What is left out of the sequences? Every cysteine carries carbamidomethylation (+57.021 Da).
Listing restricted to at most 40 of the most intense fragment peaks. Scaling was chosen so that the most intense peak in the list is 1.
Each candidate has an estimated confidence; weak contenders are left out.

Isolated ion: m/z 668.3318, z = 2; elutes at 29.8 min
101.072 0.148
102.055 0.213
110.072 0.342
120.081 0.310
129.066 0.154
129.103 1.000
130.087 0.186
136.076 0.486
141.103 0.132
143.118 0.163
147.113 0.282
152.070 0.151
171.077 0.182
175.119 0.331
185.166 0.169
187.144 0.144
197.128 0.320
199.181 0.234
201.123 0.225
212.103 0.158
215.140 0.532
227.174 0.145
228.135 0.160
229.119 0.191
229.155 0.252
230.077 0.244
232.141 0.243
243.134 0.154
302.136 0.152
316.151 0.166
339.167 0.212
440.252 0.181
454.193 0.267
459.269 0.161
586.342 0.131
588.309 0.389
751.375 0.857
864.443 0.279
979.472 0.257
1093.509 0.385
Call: ELNDLYEQVGR
Match confidence: near certain
Elemental formula: C57H90N16O21 | Calculated monoisotopic mass: 1334.6466 Da | Protein match: Uncharacterized protein (ANACAC_00928, B0MBY5) | Residues: 43-53 | Residues the ladder does not order: E1-L2, Q8-V9
Identified fragments:
101.072	imm. Q
102.055	a1+
136.076	imm. Y
175.119	y1+
201.123	int. DL-CO
215.140	a2+
228.135	int. LN
229.119	int. DL
230.077	int. ND
232.141	y2+
243.134	b2+
339.167	b3-H2O+
454.193	b4-H2O+
459.269	y4+
588.309	y5+
751.375	y6+
864.443	y7+
979.472	y8+
1093.509	y9+

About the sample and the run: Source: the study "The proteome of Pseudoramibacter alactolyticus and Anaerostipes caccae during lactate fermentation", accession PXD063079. Species in the dataset: Anaerostipes caccae and Pseudoramibacter alactolyticus. Recorded for this sample: material: cells; time: mid-exponential phase. Protease: trypsin. Peptides were fragmented with HCD and the spectra were recorded on Q Exactive.